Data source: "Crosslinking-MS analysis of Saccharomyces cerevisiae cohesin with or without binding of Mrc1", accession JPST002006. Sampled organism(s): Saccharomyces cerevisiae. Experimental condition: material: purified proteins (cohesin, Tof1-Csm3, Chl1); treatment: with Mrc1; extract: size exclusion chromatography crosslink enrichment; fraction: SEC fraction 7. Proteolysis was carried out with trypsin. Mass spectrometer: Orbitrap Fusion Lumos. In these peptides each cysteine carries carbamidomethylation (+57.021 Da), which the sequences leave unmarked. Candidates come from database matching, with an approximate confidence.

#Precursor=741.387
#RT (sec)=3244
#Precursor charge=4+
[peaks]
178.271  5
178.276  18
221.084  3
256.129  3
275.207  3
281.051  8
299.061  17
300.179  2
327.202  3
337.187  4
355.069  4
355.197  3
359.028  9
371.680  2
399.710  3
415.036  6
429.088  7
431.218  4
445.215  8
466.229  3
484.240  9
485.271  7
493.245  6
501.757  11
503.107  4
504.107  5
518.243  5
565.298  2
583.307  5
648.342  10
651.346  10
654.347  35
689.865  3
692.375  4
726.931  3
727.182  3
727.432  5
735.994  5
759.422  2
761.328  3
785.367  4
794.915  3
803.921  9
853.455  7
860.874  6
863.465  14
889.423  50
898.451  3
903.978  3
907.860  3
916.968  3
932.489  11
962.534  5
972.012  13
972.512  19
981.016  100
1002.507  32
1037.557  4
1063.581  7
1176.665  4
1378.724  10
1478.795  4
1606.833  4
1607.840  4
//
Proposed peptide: KINEPCFLPGTVEVSDLTVSCELVKK 99%
Molecular formula: C130H216N32O42S2
Backbone bonds with an ion: 14 of 25
Protein: Topoisomerase 1-associated factor 1 (TOF1, P53840)
Position in protein: 900-925
Organism: Saccharomyces cerevisiae
Observed mass: 2961.519 Da
Residues the ladder does not order: K1-E4, P5-C6, E13-V14, S15-D16, S20-V24
Fragment annotation: 256.129 -> int PGT; 275.207 -> y2; 355.197 -> y9^3; 371.680 -> b6^2; 445.215 -> b7^2; 484.240 -> int PGTVE; 485.271 -> b4; 493.245 -> b8-NH3^2; 501.757 -> b8^2; 518.243 -> int PCFL; 565.298 -> b5-NH3; 583.307 -> int PGTVEV; 654.347 -> y18^3; 689.865 -> y12^2; 794.915 -> y14-H2O^2; 803.921 -> y14^2; 853.455 -> y15^2; 863.465 -> y7; 889.423 -> b7; 903.978 -> y16^2; 932.489 -> y17^2; 962.534 -> y8; 972.012 -> y18-H2O^2; 972.512 -> y18-H2O^2 iso1; 981.016 -> y18^2; 1002.507 -> b8; 1037.557 -> y19^2; 1063.581 -> y9; 1176.665 -> y10; 1378.724 -> y12; 1606.833 -> y14; 1607.840 -> y14 iso1